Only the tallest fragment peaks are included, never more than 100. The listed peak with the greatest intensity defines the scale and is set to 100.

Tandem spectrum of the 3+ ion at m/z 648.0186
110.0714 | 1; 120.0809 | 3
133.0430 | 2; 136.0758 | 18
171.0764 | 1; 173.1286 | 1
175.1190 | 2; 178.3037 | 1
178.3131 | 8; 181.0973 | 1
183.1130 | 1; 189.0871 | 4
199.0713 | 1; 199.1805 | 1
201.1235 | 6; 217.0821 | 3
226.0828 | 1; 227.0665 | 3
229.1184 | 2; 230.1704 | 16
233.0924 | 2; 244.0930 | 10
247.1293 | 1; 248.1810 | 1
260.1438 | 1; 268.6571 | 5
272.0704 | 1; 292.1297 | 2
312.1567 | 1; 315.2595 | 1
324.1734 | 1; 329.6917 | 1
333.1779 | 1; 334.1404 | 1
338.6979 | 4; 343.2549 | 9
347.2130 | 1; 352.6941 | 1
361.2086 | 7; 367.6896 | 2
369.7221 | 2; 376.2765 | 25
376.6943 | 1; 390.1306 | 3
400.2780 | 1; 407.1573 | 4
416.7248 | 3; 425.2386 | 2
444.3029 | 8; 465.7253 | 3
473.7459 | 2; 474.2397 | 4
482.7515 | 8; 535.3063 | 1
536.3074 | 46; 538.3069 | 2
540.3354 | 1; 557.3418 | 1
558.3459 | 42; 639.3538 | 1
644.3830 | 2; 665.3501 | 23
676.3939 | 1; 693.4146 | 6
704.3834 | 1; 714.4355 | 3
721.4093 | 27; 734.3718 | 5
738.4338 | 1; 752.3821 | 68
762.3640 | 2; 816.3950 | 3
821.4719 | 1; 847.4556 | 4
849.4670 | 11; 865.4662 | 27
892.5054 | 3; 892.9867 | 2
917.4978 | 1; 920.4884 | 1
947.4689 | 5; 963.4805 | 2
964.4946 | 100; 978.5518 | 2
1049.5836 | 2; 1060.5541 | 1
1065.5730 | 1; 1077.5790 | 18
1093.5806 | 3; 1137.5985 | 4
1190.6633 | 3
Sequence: (+229.16)-LTNYQDILSEC(+57.02)K(+229.16)
Reliability: near certain, 99%
Modifications: a TMT 6/10/11-plex tag on the N-terminus, carbamidomethylation on C11 and a TMT 6/10/11-plex tag on K12
Calculated mass: 1941.0283 Da
Intensity explained: 83%
Cleavages seen: 11 of 11
Interpreted peaks:
imm C(cam)	133.0430
imm Y	136.0758
internal LS-28	173.1286
internal LS-18	183.1130
internal SE-28	189.0871
internal SE-18	199.0713
internal LS	201.1235
internal SE	217.0821
internal DI	229.1184
tag ion	230.1704
internal QD	244.0930
y2-17^2+	260.1438
y2^2+	268.6571
internal YQ	292.1297
a1	315.2595
y3-18^2+	324.1734
y3^2+	333.1779
b1	343.2549
y4-18^2+	367.6896
y1	376.2765
y4^2+	376.6943
internal YQD	407.1573
b2	444.3029
y2	536.3074
b3-18	540.3354
b3	558.3459
y3	665.3501
a4	693.4146
b4-17	704.3834
b4	721.4093
y4-18	734.3718
y4	752.3821
a5	821.4719
y5-18	847.4556
b5	849.4670
y5	865.4662
b6-17	947.4689
b6	964.4946
y6	978.5518
a7	1049.5836
b7-17	1060.5541
b7	1077.5790
y7	1093.5806
b8	1190.6633

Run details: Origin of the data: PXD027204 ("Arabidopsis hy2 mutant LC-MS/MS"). Derived from Arabidopsis thaliana. Sample conditions: strain: Col-4; material: seedlings; genotype: wild type; medium: half-strength Murashige and Skoog, 1% sucrose, agar; fraction: 5. Proteins were cut into peptides with trypsin. Data were collected with HCD fragmentation on Orbitrap Fusion Lumos.